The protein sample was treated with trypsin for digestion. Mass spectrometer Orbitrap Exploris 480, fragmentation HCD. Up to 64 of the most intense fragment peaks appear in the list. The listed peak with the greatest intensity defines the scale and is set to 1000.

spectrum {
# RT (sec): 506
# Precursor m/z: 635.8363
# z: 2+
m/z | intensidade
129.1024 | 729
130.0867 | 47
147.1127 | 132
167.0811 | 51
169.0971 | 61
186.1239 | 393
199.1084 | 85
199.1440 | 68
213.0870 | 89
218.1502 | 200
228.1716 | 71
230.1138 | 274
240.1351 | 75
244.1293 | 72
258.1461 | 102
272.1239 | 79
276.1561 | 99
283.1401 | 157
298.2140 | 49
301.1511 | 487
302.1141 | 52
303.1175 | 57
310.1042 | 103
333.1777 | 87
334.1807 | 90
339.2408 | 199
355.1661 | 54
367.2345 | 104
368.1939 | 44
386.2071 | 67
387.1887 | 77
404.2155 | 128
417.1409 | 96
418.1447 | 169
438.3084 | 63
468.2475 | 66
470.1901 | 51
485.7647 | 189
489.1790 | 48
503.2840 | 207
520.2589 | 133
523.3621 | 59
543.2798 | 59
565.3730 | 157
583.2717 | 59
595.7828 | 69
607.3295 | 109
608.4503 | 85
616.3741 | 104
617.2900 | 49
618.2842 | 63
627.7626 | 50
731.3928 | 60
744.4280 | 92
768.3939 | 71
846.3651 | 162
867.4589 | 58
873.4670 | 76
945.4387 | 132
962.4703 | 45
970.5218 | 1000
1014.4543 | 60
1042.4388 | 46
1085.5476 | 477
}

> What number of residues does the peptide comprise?
11 residues in total.

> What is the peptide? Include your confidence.
1. GKDPEQIVQEK, probability 0.99

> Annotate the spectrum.
970.5218 -> y8 | 129.1024 -> y1-H2O | 301.1511 -> b3 | 1085.5476 -> y9 | 186.1239 -> b2 | 503.2840 -> y4 | 485.7647 -> y8 2+ | 283.1401 -> b3-H2O | 147.1127 -> y1 | 404.2155 -> y3 | 607.3295 -> y10 2+ | 616.3741 -> y5 | 258.1461 -> y2-H2O | 276.1561 -> y2 | 744.4280 -> y6 | 213.0870 -> int DP | 387.1887 -> y3-NH3 | 873.4670 -> y7 | 244.1293 -> int KD | 768.3939 -> b7 | 386.2071 -> y3-H2O | 468.2475 -> int PEQI | 169.0971 -> b2-NH3 | 543.2798 -> y9 2+ | 867.4589 -> b8 | 470.1901 -> int DPEQ | 130.0867 -> y1-NH3

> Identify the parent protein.
Aspartyl/glutamyl-tRNA(Asn/Gln) amidotransferase subunit B (gatB, A0A1M5AQE9, Desulfofundulus australicus), residues 403 to 413 (other genes whose proteins hold it: 2).